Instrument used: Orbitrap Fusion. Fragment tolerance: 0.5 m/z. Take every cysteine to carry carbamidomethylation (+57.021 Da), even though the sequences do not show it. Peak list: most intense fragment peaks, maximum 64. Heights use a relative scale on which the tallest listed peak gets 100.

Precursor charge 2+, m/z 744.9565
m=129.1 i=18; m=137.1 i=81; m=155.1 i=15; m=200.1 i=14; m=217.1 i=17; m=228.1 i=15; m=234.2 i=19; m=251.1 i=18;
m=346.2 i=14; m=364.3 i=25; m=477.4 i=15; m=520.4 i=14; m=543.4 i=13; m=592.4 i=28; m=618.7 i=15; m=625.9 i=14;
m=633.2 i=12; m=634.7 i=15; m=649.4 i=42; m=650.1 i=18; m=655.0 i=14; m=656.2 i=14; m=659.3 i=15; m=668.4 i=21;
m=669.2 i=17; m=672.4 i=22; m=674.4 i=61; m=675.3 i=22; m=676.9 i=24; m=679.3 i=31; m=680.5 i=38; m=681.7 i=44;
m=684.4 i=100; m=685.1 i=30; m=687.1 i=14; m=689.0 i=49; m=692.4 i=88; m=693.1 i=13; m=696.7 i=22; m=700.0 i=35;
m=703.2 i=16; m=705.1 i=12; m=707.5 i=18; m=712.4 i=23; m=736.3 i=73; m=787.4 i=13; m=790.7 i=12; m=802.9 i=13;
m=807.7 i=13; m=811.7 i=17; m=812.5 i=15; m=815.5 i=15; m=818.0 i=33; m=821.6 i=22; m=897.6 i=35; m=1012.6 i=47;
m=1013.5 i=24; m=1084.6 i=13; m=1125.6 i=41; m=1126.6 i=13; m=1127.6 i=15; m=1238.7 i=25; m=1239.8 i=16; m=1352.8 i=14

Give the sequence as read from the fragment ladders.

Precursor record: m/z 744.9565 | charge 2+ | neutral mass 1487.898 Da.

y-ion series, C-terminus onward, starting at 19.018 (water plus a proton):
y? 155.1: +136.1 = an unread stretch
y? 674.4: +519.3 = an unread stretch
y? 897.6: +223.2 = an unread stretch
y? 1012.6: +115.0 = D
y? 1125.6: +113.0 = L/I
y? 1238.7: +113.1 = L/I
y? 1352.8: +114.1 = N
Going from the last y ion to the whole peptide (MH+): 136.1 = an unread stretch

b-ion ladder, read starting at the N-terminus, from a single proton (1.007):
b2 251.1: +250.1 = a gap (could be H + L/I, or S + Y, in either order)
b3 364.3: +113.2 = L/I
b4 477.4: +113.1 = L/I
b5 592.4: +115.0 = D
b6 679.3: +86.9 = S
b? 815.5: +136.2 = an unread stretch
b? 1084.6: +269.1 = a gap (could be L/I + R, in either order)
From: last b ion; to: whole peptide (MH+ - H2O); difference: 386.3 = an unread stretch

Between the cleavages of b 1084.6 and y 155.1, by the precursor mass: 250.2 = a gap (could be H + L/I, or S + Y, in either order)

Putting the steps together: [gap 136.1]NLLDS[gap 136.2][gap 269.1][gap 250.2][gap 136.1]. This is not a full sequence. Mass does not tell L from I, so L stands for either.

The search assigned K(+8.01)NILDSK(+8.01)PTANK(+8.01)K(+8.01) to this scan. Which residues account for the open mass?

136.1 = K(+8.01) (calculated 136.109)
136.2 = K(+8.01) (calculated 136.109)
269.1 = PTA (calculated 269.138)
250.2 = NK(+8.01) (calculated 250.152)
136.1 = K(+8.01) (calculated 136.109)
Total: 1487.898 Da calculated, 1487.898 Da from the precursor.

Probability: 0.99
Fragment assignments:
137.1  y1-H2O+
155.1  y1+
234.2  b2-NH3+
251.1  b2+
346.2  b3-H2O+
364.3  b3+
477.4  b4+
592.4  b5+
674.4  y6+
675.3  y6+ iso1
676.9  y12++
679.3  b6+
736.3  precursor-H2O++
815.5  b7+
897.6  y8+
1012.6  y9+
1084.6  b10+
1125.6  y10+
1126.6  y10+ iso1
1238.7  y11+
1239.8  y11+ iso1
1352.8  y12+